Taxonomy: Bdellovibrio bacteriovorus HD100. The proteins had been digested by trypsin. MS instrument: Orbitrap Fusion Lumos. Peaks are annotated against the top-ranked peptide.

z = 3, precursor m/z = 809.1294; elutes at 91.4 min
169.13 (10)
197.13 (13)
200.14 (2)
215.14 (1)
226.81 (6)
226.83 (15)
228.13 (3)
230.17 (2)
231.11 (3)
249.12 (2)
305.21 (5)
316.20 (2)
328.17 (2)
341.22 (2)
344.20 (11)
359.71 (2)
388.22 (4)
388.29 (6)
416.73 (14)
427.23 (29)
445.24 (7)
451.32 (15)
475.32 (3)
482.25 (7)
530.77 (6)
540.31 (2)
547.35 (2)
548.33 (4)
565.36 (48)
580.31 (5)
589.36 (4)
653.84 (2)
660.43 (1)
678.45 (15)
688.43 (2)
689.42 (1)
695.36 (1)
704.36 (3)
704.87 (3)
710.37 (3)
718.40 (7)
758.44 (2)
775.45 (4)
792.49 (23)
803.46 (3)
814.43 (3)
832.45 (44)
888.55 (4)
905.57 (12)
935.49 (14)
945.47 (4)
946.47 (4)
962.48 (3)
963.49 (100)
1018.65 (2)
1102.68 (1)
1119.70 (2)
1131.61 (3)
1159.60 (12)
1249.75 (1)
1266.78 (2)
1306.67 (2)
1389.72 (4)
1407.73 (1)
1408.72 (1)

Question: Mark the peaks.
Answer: 451.32 y1 | 565.36 y2 | 678.45 y3 | 792.49 y4 | 905.57 y5 | 1018.65 y6 | 1119.70 y7 | 1266.78 y8 | 475.32 b2 | 589.36 b3 | 718.40 b4 | 832.45 b6 | 963.49 b7 | 1159.60 b9 | 1306.67 b10 | 1407.73 b11 | 547.35 y2-H2O | 548.33 y2-NH3 | 660.43 y3-H2O | 888.55 y5-NH3 | 1102.68 y7-NH3 | 1249.75 y8-NH3 | 814.43 b6-H2O | 945.47 b7-H2O | 1389.72 b11-H2O | 935.49 a7 | 1131.61 a9 | 803.46 prec-NH3³⁺ | 169.13 PV-CO internal | 197.13 PV internal | 200.14 LN-CO internal | 215.14 TL internal | 228.13 LN internal | 231.11 FT-H2O internal | 249.12 FT internal | 328.17 MPV internal | 341.22 LLN internal | 344.20 PVF internal | 445.24 PVFT internal | 305.21 tag ion | 946.47 b7-H2O isotope | 1408.72 b11 isotope

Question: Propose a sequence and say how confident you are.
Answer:
* [TMTpro]-GLNEGGMPVFTLLNINK[TMTpro] (confidence 0.99)

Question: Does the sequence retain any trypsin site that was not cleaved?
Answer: The peptide contains none.

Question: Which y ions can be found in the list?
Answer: y1, y2, y3, y4, y5, y6, y7 and y8.

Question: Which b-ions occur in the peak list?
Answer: b2, b3, b4, b6, b7, b9, b10 and b11.